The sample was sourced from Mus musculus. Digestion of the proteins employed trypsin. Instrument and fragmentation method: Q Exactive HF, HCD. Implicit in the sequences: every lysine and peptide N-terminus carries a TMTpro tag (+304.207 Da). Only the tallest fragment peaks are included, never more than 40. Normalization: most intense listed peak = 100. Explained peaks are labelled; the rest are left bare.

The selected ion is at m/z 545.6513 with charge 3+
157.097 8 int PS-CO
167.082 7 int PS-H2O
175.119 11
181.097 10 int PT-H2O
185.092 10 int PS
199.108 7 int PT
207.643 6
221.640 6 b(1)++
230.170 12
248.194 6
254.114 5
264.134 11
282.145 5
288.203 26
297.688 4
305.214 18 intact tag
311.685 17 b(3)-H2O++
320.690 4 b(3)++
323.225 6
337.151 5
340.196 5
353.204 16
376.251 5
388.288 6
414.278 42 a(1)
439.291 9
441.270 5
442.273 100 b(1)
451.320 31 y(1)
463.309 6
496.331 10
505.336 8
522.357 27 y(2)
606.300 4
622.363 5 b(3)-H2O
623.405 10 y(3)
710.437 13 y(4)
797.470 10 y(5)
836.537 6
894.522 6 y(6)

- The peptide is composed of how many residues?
  Residues: 10.

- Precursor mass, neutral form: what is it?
  1633.932 Da [(m/z − 1.00728) × 3].

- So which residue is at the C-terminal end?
  Lysine [K].

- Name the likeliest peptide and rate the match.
  HPTTPSSTAK (confidence 0.99)

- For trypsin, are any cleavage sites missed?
  Count: 0.

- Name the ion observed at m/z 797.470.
  mz=797.470; ion=y(5); description=the last 5 residues (SSTAK), charge 1+

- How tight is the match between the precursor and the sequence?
  Compared with the calculated m/z (545.6501), the error amounts to +2.2 ppm.

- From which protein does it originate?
  Bromodomain-containing protein 4 (Brd4, Q9ESU6), residues 1245 to 1254.